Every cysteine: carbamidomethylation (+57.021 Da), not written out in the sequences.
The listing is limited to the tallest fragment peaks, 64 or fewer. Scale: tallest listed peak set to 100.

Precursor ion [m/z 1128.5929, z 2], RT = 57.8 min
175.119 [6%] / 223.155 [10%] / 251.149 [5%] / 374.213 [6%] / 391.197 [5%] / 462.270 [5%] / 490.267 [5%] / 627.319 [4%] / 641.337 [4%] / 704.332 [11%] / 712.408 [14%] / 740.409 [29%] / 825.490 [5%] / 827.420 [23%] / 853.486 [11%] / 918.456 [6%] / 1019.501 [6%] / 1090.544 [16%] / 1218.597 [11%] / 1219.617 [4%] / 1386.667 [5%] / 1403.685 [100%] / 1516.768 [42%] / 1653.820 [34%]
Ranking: {"VGLGYIHIGQQATTLSGGEAQR": "99%"}
Theoretical neutral mass: 2255.1658 Da
Share of listed intensity explained: 97%
Cleavages seen: 11 of 21
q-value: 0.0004
Precursor neutral mass: 2255.171 Da
Order taken from the database: V1-Y5, G9-Q10, T14-L15, S16-E19, A20-Q21
Marked peaks: y1 175.12; internal IH-CO 223.16; internal IH 251.15; y3 374.21; internal GLGY 391.20; a5 462.27; b5 490.27; y7 704.33; a7 712.41; b7 740.41; a8 825.49; y16++ 827.42; b8 853.49; y9 918.46; y10 1019.50; y11 1090.54; y12 1218.60; y14-NH3 1386.67; y14 1403.69; y15 1516.77; y16 1653.82

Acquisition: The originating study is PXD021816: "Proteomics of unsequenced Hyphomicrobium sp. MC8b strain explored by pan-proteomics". The sample was prepared from Hyphomicrobium sp. MC8b. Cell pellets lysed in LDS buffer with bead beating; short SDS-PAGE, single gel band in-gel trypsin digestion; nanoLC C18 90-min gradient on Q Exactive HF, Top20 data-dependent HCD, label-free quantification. Protein cleavage by trypsin. The data come from Q Exactive HF.